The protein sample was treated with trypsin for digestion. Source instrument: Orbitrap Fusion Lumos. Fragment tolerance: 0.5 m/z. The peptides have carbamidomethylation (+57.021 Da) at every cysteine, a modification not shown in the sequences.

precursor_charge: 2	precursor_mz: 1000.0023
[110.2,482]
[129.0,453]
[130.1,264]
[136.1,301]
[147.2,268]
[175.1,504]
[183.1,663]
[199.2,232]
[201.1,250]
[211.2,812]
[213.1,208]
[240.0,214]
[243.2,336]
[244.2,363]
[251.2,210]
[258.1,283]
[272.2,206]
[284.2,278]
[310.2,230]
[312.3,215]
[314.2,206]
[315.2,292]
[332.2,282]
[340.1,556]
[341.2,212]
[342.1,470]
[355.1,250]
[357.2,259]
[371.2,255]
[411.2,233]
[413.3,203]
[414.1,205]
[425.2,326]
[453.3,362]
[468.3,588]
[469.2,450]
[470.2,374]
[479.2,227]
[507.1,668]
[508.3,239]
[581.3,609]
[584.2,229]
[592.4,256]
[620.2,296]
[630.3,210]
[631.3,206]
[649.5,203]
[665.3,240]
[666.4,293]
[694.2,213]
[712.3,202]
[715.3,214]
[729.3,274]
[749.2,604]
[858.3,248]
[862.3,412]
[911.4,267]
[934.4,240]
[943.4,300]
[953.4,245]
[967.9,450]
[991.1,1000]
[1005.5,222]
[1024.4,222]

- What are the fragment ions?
  147.2 → y1+ +K
332.2 → y3+ +QG
729.3 → y6+ +LM(+15.99)H
858.3 → y7+ +E
1005.5 → y8+ +F
943.4 → y16++
211.2 → b2+ +LP
453.3 → b4+ +LE
581.3 → b5+ +Q
694.2 → b6+ +I
129.0 → y1-H2O+
314.2 → y3-H2O+
315.2 → y3-NH3+
712.3 → y6-NH3+
183.1 → a2+
666.4 → a6+
991.1 → precursor-H2O++
110.2 → imm(H)

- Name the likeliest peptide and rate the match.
  1. LPLEQINDAFELM(+15.99)HQGK (99%)

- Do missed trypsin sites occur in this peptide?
  None.